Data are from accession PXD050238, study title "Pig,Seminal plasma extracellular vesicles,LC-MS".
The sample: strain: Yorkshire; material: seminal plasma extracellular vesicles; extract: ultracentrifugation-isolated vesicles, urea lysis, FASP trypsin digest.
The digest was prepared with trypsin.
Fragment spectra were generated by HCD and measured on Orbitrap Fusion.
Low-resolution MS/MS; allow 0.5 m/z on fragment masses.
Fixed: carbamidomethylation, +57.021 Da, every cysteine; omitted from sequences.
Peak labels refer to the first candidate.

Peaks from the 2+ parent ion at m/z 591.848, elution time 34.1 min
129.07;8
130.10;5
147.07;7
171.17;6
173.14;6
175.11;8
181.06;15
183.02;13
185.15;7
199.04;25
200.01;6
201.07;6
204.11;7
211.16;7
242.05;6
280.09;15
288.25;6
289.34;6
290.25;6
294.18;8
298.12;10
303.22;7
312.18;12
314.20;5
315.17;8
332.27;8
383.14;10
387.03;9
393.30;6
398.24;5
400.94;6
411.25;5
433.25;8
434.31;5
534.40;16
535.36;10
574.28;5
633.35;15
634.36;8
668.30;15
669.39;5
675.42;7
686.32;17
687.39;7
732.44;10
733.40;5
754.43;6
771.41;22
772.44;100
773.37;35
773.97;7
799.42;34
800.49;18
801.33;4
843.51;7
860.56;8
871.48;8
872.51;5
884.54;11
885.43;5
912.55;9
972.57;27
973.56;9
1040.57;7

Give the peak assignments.
y1+ +R (175.11), y2+ +L (288.25), y5+ +SAQ (574.28), y6+ +T (675.42), y7+ +P (772.44), y7++ (387.03), y8+ +V (871.48), y9+ +T (972.57), b2+ +IP (211.16), b3+ +T (312.18), b4+ +V (411.25), y3-H2O+ (398.24), y7-H2O+ (754.43), b3-H2O+ (294.18), b4-H2O+ (393.30), a2+ (183.02), a4+ (383.14), y7+ iso1 (773.37), y8+ iso1 (872.51), y9+ iso1 (973.56)

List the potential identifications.
IPTVPTSAQLR (confident, 99%)

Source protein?
Sperm-associated antigen 1 (SPAG1, A0A4X1TWJ1), residues 604 to 614 (other genes whose proteins hold it: 5).

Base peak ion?
Ion y7+ is the peak at m/z 772.44: the last 7 residues (PTSAQLR), charge 1+.